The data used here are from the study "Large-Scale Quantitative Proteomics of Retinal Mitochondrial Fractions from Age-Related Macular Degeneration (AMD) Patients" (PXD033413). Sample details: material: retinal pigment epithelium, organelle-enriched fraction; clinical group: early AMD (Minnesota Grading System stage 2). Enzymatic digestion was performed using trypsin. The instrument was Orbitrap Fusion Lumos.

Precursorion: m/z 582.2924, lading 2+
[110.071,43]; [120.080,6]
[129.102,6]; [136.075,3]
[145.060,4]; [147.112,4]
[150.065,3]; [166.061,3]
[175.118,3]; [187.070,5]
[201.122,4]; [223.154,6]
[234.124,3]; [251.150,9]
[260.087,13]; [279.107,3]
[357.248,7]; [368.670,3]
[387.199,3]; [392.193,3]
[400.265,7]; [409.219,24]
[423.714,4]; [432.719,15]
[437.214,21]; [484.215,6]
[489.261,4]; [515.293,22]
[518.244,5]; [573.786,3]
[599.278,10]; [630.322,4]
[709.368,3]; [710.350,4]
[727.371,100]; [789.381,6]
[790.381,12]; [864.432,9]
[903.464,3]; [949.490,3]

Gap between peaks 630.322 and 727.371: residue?
The separation is 97.049, consistent with proline (P) at residue mass 97.053.

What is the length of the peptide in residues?
10 residues in total.

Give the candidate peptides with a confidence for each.
GELHPDDRPK
Conf.: 99%

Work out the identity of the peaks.
y1 +K at 147.112, y3 +RP at 400.265, y4 +D at 515.293, y5 +D at 630.322, y6 +P at 727.371, y7 +H at 864.432, y7++ at 432.719, y8++ +L at 489.261, b2 +GE at 187.070, b4 +LH at 437.214, y1-H2O at 129.102, y6-H2O at 709.368, y6-NH3 at 710.350, y7-H2O++ at 423.714, a4 at 409.219, LH-CO internal at 223.154, LH internal at 251.150, PDDR internal at 484.215, immonium H at 110.071

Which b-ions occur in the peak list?
b2 and b4.

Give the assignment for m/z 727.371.
What appears at m/z 727.371 is y6, namely the last 6 residues (PDDRPK), charge 1+.